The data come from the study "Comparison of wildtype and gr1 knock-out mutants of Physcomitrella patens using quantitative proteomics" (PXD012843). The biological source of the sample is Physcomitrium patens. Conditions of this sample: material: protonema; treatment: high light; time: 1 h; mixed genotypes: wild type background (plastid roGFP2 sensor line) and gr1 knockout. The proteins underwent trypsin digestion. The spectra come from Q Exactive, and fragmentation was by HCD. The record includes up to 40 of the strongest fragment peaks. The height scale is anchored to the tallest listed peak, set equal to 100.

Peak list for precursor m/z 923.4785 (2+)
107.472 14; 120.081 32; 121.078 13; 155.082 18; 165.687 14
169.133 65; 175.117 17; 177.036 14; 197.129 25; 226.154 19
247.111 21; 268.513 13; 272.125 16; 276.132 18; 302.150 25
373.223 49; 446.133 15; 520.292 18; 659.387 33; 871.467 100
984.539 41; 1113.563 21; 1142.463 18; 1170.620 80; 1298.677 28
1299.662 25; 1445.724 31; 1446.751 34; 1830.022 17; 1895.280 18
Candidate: FGPVFQGELPDGTGVAVR
Match confidence: 0.90
Formula: C84H128N22O25
Calculated monoisotopic mass: 1844.9421 Da
Intensity explained: 60%
Bonds covered: 8 of 17
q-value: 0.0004
Source protein: Protein kinase domain-containing protein (LOC112289318, A0A2K1L7Q7)
Residues: 115-132
Organism: Physcomitrium patens
Observed mass: 1844.942 Da
Fragment annotation: y1 at 175.117 | y7 at 659.387 | y9 at 871.467 | y10 at 984.539 | y12 at 1170.620 | y13 at 1298.677 | y14 at 1445.724 | b3 at 302.150 | int. GP at 155.082 | int. PV-28 at 169.133 | int. PV at 197.129 | int. FQ at 276.132 | imm. F at 120.081